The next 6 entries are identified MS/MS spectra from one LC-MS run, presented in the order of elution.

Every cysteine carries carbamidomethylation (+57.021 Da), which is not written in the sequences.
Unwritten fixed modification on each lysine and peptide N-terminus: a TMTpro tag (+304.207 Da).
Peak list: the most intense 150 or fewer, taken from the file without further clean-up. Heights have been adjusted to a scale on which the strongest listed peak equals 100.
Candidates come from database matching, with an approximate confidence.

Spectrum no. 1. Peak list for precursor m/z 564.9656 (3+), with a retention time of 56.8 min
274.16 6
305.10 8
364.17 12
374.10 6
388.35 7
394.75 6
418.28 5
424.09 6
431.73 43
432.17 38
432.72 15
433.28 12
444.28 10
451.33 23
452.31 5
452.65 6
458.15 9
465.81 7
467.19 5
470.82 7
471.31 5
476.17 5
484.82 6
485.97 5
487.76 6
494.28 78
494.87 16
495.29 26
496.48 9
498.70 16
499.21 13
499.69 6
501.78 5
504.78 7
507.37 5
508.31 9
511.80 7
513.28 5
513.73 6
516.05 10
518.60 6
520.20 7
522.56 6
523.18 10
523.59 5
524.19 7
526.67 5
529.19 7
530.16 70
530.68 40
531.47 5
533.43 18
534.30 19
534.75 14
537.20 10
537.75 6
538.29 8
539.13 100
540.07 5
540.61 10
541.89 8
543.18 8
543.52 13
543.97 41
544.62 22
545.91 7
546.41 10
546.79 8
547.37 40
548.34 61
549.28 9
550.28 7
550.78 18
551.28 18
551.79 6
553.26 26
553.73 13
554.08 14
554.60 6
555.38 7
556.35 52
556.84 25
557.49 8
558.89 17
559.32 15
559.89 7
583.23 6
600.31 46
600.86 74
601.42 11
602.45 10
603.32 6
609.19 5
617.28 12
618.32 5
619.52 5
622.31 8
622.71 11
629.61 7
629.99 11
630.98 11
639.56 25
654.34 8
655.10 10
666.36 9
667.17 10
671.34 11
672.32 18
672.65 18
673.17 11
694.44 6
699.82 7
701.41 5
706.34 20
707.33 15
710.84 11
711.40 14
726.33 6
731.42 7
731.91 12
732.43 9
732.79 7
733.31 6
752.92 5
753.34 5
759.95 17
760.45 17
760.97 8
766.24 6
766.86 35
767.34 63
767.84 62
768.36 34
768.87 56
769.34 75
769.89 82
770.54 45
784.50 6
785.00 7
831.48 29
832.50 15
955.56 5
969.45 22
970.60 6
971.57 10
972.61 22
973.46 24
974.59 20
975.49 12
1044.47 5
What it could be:
#1 QIAVDRPDMMGR (very strong, 99%)
Chemical formula: C64[13C]7H122N20[15N]2O21S2
Peak assignments: y4 = 494.28, y5 = 609.19, y6 = 706.34, y7++ = 431.73, y9++ = 539.13, b2 = 546.41, b3 = 617.28, b5 = 831.48, b8++ = 600.31, b11++ = 759.95, b3 isotope = 618.32, b5 isotope = 832.50

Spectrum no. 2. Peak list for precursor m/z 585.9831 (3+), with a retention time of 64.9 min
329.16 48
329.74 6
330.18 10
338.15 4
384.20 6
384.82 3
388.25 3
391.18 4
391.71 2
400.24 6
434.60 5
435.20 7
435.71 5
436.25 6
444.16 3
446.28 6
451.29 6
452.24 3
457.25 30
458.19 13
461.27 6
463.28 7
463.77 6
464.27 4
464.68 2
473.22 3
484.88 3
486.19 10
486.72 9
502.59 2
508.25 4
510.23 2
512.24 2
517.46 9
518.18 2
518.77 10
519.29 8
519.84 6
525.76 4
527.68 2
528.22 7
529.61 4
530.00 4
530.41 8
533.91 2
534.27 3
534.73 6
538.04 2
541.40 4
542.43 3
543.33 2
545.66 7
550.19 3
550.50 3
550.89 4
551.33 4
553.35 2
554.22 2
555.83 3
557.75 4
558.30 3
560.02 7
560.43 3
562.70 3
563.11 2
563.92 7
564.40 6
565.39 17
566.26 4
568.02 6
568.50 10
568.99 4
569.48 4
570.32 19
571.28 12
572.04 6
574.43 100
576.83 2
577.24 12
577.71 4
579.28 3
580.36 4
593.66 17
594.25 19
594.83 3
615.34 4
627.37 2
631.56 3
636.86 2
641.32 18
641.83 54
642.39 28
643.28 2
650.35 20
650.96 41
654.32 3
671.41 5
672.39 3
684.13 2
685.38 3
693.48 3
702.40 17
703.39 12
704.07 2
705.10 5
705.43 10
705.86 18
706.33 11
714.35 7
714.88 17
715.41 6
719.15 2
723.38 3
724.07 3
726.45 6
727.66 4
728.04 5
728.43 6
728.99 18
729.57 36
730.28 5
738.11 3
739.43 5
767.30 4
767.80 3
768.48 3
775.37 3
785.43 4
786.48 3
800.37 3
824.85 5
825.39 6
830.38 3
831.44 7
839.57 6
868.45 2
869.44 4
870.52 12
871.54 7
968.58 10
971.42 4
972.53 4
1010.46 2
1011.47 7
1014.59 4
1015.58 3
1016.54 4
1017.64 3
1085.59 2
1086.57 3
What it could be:
#1 FYSPATNTIQPGR (very strong, 99%)
Chemical formula: C73[13C]7H123N19[15N]2O23
Peak assignments: y3 = 329.16, y4 = 457.25, y5 = 570.32, y6 = 671.41, y7 = 785.43, b2 = 615.34, b3 = 702.40, b5 = 870.52, b6++ = 486.19, b7 = 1085.59, b8++ = 594.25, b9++ = 650.35, y10-H2O++ = 518.77, b9-H2O++ = 641.83, b10-H2O++ = 705.43, y7 isotope = 786.48, b5 isotope = 871.54

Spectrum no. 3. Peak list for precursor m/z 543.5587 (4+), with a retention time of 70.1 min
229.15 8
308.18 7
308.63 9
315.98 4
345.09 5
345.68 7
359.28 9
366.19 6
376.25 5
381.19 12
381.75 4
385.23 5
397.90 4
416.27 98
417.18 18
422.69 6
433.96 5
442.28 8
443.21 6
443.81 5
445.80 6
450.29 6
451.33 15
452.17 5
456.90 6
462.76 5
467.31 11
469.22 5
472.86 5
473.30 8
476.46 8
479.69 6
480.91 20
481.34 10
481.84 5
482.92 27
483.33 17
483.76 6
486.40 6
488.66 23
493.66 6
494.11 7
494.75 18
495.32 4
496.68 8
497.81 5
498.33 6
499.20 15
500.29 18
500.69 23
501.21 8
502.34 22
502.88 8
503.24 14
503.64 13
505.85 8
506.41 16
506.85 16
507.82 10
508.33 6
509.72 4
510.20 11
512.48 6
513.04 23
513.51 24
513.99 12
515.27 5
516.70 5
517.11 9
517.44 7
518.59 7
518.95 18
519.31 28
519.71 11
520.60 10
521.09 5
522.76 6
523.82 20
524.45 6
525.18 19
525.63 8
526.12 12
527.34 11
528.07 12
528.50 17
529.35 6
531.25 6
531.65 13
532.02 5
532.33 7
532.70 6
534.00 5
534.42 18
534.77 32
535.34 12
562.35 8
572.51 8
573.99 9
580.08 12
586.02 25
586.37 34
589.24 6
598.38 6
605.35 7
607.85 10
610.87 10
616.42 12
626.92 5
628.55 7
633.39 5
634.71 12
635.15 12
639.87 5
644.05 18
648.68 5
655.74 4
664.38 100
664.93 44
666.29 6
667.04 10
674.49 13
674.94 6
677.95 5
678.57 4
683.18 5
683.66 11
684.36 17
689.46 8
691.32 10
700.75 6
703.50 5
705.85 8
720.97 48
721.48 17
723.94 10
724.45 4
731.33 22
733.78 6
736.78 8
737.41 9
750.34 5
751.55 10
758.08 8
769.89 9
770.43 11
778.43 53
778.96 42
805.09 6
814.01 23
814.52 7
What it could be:
#1 VGTAGAERPALLDAEGALR (very strong, 99%)
Chemical formula: C87[13C]7H160N26[15N]2O30
Peak assignments: y3 = 359.28, y4 = 416.27, y6 = 616.42, y7 = 731.33, y13++ = 705.85, b3 = 562.35, b4 = 633.39, b10++ = 607.85, b11++ = 664.38, b12++ = 720.97, b13++ = 778.43, b14++ = 814.01, y4 isotope = 417.18

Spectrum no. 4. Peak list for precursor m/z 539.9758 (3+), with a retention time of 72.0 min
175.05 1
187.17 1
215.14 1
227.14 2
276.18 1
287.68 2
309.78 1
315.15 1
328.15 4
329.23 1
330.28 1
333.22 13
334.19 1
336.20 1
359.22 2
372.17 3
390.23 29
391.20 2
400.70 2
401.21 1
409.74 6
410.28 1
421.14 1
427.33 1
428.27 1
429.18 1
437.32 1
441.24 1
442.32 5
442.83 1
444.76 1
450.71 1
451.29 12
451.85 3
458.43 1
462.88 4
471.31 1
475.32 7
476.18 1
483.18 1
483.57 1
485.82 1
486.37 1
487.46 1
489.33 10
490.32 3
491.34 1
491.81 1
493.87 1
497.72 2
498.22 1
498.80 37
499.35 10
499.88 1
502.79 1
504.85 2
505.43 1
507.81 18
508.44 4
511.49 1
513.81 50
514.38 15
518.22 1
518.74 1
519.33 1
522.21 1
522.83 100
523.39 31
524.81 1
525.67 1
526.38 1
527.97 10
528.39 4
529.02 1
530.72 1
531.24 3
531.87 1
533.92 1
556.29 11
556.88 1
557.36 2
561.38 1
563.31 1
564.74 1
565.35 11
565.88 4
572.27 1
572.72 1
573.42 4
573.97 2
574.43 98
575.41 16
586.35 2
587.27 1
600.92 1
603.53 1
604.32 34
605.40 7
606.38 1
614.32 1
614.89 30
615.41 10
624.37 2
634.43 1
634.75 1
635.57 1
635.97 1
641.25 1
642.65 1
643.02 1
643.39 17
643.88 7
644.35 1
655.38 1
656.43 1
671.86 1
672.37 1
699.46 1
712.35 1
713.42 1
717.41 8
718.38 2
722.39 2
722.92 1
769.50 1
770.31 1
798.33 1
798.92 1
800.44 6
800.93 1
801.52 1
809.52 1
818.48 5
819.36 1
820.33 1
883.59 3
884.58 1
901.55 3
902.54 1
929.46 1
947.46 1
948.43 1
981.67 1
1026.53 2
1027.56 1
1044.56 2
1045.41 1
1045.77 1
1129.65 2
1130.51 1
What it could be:
#1 GLVPETIDVGGTR (very strong, 99%)
Chemical formula: C64[13C]7H121N17[15N]2O23
Peak assignments: y3 = 333.22, y4 = 390.23, y5 = 489.33, y6 = 604.32, y7 = 717.41, y7++ = 359.22, y8 = 818.48, y8++ = 409.74, y10 = 1044.56, y10++ = 522.83, b2 = 475.32, b3 = 574.43, b6 = 901.55, b6++ = 451.29, b7++ = 507.81, b8++ = 565.35, b9++ = 614.89, b10++ = 643.39, y4-H2O = 372.17, y6-H2O = 586.35, y10-H2O = 1026.53, y10-H2O++ = 513.81, b6-H2O = 883.59, b6-H2O++ = 442.32, b7-H2O++ = 498.80, b8-H2O++ or b3-H2O = 556.29, y4 isotope = 391.20, b2 isotope = 476.18, y5 isotope = 490.32, b3 isotope = 575.41, y6-H2O isotope = 587.27, y6 isotope = 605.40, y7 isotope = 718.38, y8 isotope = 819.36, b6-H2O isotope = 884.58, b6 isotope = 902.54, y10-H2O isotope = 1027.56, y10 isotope = 1045.41

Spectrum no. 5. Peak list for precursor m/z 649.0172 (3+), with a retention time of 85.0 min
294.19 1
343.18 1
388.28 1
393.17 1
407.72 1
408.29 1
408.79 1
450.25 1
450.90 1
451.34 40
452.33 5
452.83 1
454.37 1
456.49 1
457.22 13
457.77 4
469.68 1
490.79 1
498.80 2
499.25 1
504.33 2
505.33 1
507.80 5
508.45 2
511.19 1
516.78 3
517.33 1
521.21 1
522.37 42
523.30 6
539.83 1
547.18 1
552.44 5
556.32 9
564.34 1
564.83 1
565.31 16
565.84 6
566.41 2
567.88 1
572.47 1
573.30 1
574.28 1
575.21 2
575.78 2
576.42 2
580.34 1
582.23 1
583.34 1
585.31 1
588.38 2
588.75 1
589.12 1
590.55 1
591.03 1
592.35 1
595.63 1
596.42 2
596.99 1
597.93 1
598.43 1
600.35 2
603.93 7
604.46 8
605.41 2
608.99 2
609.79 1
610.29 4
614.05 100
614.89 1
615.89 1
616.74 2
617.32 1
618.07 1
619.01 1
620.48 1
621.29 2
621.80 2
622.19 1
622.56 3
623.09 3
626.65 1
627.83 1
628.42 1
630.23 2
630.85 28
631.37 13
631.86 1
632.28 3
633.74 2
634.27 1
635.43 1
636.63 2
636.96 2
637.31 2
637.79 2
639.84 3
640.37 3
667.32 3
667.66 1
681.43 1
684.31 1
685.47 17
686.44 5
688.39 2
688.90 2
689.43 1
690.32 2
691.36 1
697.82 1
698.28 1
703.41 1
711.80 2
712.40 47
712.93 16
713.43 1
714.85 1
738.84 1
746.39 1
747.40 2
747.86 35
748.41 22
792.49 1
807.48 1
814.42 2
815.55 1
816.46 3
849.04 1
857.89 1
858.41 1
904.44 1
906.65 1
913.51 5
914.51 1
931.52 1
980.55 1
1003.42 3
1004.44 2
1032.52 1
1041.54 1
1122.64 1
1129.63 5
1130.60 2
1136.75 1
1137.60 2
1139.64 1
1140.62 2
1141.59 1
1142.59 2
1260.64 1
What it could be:
#1 YAQFVTDMYAK (very strong, 99%)
Chemical formula: C78[13C]14H139N15[15N]4O24S
Peak assignments: y1 = 451.34, y2 = 522.37, y3 = 685.47, y4 = 816.46, y6++ = 516.78, y8++ = 639.84, b3 = 667.32, b4 = 814.42, b5 = 913.51, b7 = 1129.63, b7++ = 565.31, b9++ = 712.40, b10++ = 747.86, b6-H2O++ = 498.80, b7-H2O++ = 556.32, b8-H2O++ = 621.80, b5++ or y5-H2O++ = 457.22, b8++ or y8-H2O++ = 630.85, y1 isotope = 452.33, y2 isotope = 523.30, y3 isotope = 686.44, b4 isotope = 815.55, b5 isotope = 914.51, b7 isotope = 1130.60

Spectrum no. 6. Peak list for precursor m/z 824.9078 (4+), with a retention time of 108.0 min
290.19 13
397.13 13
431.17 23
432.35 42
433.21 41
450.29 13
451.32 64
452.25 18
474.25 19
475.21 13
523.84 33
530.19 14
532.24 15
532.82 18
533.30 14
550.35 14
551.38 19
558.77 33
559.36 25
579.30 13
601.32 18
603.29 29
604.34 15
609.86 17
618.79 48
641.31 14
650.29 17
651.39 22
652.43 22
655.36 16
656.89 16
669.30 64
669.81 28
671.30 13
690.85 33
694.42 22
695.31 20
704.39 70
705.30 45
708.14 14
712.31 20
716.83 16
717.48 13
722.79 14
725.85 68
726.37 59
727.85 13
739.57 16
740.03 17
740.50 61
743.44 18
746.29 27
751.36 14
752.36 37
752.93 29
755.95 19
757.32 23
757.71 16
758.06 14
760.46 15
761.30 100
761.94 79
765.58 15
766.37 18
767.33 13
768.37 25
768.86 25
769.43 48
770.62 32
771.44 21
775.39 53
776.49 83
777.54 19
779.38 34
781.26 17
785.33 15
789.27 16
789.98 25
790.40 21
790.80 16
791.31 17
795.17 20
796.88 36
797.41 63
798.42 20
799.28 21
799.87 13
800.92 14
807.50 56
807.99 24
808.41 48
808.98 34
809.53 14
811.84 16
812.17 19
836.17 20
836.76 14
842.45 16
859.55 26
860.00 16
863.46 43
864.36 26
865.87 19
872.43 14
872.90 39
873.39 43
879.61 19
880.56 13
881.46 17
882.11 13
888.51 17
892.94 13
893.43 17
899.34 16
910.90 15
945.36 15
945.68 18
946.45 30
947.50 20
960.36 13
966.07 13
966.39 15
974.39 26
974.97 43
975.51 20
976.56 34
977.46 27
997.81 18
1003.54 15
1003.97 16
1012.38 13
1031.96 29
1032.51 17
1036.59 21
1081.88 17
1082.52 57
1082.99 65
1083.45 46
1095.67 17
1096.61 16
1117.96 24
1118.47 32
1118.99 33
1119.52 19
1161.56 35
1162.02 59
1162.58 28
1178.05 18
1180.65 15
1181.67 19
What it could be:
#1 TIDNDLSATDYTFGFDTAVGIATEAIDR (strong, 90%)
Chemical formula: C138[13C]7H223N33[15N]2O52
Peak assignments: y2 = 290.19, y4 = 474.25, y5 = 603.29, y6 = 704.39, y7 = 775.39, y8 = 888.51, y14++ = 740.03, y15++ = 768.37, b5 = 863.46, b6 = 976.56, y5 isotope = 604.34, b5 isotope = 864.36, b6 isotope = 977.46

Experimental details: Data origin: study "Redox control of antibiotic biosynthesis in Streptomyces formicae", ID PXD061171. Organism of origin: Streptomyces formicae. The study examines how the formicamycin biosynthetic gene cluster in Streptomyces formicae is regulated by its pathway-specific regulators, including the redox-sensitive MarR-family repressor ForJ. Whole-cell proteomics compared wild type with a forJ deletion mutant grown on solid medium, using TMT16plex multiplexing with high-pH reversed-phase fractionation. Sample details: material: whole-cell biomass; medium: SFM agar; time: 5 days growth. Digestion protease: trypsin. Tandem mass spectra were obtained on Orbitrap Eclipse by means of CID fragmentation. The fragment scans are low resolution (about ±0.5 m/z).